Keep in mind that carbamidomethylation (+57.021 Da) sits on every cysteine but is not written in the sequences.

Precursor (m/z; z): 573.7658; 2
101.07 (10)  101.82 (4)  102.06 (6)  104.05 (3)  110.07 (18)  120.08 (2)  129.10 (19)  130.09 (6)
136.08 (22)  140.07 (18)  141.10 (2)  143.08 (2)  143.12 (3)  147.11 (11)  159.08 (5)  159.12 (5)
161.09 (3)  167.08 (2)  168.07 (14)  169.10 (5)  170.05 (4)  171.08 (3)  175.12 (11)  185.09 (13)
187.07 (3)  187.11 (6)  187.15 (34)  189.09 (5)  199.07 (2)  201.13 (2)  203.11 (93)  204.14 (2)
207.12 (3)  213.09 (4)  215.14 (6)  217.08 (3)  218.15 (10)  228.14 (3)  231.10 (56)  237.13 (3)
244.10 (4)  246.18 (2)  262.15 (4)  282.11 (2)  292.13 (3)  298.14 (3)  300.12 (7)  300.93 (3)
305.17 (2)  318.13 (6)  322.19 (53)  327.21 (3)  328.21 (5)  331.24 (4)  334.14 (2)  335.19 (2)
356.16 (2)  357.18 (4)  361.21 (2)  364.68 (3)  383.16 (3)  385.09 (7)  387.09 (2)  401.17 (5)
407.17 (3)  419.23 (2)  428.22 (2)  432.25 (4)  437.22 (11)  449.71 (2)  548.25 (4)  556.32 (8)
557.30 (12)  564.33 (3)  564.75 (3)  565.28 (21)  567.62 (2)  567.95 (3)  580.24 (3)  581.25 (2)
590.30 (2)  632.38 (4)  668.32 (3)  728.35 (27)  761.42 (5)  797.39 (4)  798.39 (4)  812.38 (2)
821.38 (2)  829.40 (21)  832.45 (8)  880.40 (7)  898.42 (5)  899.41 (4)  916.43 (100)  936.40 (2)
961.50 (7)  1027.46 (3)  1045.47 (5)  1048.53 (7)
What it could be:
1) TESTYQDFR: 99%
Modified residues: none
Matched intensity: 59%
Bond coverage: 8 of 8
Source protein: CCA-adding enzyme (cca, A0AAW9JY30)
Location: 87-95
Organism: Carnobacterium maltaromaticum
Residues whose order the peaks leave open: none
Fragment assignments: 916.43 y7; 203.11 a2; 231.10 b2; 322.19 y2; 728.35 y5; 136.08 imm(Y); 565.28 y4; 829.40 y6; 437.22 y3; 175.12 y1; 101.07 imm(Q); 300.12 b3-18; 318.13 b3; 102.06 imm(E); 189.09 internal ST; 898.42 y7-18; 401.17 b4-18; 1045.47 y8; 213.09 b2-18; 548.25 y4-17; 899.41 y7-17; 244.10 internal QD; 217.08 internal ES; 171.08 internal ST-18; 292.13 internal YQ; 161.09 internal ST-28; 1027.46 y8-18; 364.68 y5(2+); 449.71 y7-18(2+); 199.07 internal ES-18; 356.16 y5-17(2+); 305.17 y2-17; 120.08 imm(F)
Apparently also in the isolation window: VSEAESIAVDK [z=2] - 147.11 y1; 187.11 b2; 361.21 y3; 432.25 y4; 761.42 y7; 832.45 y8; 961.50 y9; 1048.53 y10

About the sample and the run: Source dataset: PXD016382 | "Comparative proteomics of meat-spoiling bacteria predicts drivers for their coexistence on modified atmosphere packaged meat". Experimental condition: material: bacterial cells; medium: meat simulation medium; time: exponential growth phase. Proteins were subjected to digestion with trypsin. Run on Q Exactive HF-X, fragmented with HCD.